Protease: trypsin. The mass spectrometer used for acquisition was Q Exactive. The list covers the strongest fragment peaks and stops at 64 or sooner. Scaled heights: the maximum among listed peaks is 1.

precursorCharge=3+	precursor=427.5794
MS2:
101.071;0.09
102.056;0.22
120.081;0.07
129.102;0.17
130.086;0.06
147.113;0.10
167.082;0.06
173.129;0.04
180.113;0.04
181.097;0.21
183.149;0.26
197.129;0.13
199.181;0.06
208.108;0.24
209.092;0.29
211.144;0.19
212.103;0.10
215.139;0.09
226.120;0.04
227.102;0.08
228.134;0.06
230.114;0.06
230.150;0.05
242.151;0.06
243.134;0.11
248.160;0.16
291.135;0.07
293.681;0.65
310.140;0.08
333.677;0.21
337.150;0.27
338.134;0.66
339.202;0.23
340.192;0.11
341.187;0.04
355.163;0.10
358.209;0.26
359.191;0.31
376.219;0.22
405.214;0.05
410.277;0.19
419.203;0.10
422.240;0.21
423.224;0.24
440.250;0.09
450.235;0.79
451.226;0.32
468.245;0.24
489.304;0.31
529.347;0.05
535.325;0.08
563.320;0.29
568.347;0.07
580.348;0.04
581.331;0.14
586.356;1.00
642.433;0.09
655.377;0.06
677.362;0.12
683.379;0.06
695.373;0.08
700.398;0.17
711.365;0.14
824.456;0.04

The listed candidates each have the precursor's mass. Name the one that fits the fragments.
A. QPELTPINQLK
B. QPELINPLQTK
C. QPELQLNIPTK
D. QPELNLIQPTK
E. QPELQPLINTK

B = QPELINPLQTK.

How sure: very high, 99%
Labelled peaks: 101.071 -> a1, 102.056 -> Imm-E, 129.102 -> y1-H2O, 130.086 -> y1-NH3, 147.113 -> y1, 183.149 -> PL-CO internal, 208.108 -> b2-H2O, 209.092 -> b2-NH3, 211.144 -> PL internal, 212.103 -> NP internal, 215.139 -> EL-CO internal, 226.120 -> b2, 227.102 -> PE internal, 228.134 -> IN internal, 230.114 -> QT internal, 230.150 -> y2-H2O, 242.151 -> LQ internal, 243.134 -> EL internal, 248.160 -> y2, 293.681 -> y5++, 337.150 -> b3-H2O, 338.134 -> b3-NH3, 339.202 -> PLQ internal, 355.163 -> b3, 358.209 -> y3-H2O, 359.191 -> y3-NH3, 376.219 -> y3, 440.250 -> a4, 450.235 -> b4-H2O, 468.245 -> b4, 489.304 -> y4, 563.320 -> b5-H2O, 568.347 -> y5-H2O, 581.331 -> b5, 586.356 -> y5, 677.362 -> b6-H2O, 683.379 -> y6-NH3, 695.373 -> b6, 700.398 -> y6